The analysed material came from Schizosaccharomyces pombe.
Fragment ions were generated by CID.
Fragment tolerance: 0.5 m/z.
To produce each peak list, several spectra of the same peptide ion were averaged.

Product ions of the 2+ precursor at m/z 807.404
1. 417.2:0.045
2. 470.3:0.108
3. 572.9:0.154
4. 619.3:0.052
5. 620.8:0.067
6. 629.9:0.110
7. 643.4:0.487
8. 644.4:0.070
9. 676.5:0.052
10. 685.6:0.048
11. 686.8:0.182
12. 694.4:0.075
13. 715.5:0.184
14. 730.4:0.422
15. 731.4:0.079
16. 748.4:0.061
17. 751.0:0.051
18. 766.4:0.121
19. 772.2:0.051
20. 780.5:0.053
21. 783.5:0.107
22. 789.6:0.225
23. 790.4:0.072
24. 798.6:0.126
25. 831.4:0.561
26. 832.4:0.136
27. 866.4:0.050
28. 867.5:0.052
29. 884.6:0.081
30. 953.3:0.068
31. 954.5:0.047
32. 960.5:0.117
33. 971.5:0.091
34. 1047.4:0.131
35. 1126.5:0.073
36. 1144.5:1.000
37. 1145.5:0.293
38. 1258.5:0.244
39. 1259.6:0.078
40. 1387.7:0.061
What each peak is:
y3	417.2
b4	470.3
y10++	572.9
y11-H2O++	620.8
y11++	629.9
y5	643.4
y5 isotope	644.4
y12++	694.4
y6	730.4
y6 isotope	731.4
y13++	751.0
b7-NH3	766.4
b7	783.5
precursor-H2O++	798.6
y7	831.4
y7 isotope	832.4
b8-H2O	866.4
b8-NH3	867.5
b8	884.6
y8	960.5
b9	971.5
y9	1047.4
y10-H2O	1126.5
y10	1144.5
y10 isotope	1145.5
y11	1258.5
y11 isotope	1259.6
y12	1387.7
Plausible peptides:
  LLENPSETSPEIER (99%)
Theoretical neutral mass: 1612.7944 Da; Intensity explained: 82%; Bonds covered: 10 of 13; Organism: Schizosaccharomyces pombe